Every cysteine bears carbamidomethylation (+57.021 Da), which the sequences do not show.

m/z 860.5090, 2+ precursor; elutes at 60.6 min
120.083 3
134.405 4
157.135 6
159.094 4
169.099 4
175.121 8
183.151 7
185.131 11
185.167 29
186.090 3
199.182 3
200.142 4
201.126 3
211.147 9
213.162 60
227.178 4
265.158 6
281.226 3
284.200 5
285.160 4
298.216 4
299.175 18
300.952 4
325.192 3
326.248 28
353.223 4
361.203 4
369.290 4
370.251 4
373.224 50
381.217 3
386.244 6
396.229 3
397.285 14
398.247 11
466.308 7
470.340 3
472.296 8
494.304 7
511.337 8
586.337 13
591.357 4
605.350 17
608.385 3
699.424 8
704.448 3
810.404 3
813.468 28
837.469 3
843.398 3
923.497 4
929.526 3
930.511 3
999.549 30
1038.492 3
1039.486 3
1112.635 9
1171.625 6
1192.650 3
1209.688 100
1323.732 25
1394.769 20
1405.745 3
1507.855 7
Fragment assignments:
175.121 → y1 +R
373.224 → y3 +PT
472.296 → y4 +V
586.337 → y5 +N
699.424 → y6 +L
813.468 → y7 +N
999.549 → y8 +W
1112.635 → y9 +L
1209.688 → y10 +P
605.350 → y10 2+
1323.732 → y11 +N
1394.769 → y12 +A
1507.855 → y13 +I
213.162 → b2 +VI
326.248 → b3 +I
397.285 → b4 +A
608.385 → b6 +NP
494.304 → b5-NH3
591.357 → b6-NH3
704.448 → b7-NH3
185.167 → a2
369.290 → a4
157.135 → int(IA-CO)
183.151 → int(PL-CO)
185.131 → int(IA)
186.090 → int(AN)
199.182 → int(II-CO)
211.147 → int(PL)
227.178 → int(II)
298.216 → int(IIA)
299.175 → int(IAN)
325.192 → int(NPL)
396.229 → int(IANP)
159.094 → immonium W
Suggested sequence: VIIANPLWNLNVPTR
Match confidence: 99%
Backbone bonds with an ion: 12 of 14 | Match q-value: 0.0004 | Protein match: FMN dependent NADH:quinone oxidoreductase (azoR, A0AAW9JPA9) | Observed mass: 1719.003 Da

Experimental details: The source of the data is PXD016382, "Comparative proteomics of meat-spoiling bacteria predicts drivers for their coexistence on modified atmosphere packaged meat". The sample: material: bacterial cells; medium: meat simulation medium; time: exponential growth phase. Proteins were digested with trypsin. The fragmentation method was HCD, and the measurements were made on Q Exactive HF-X.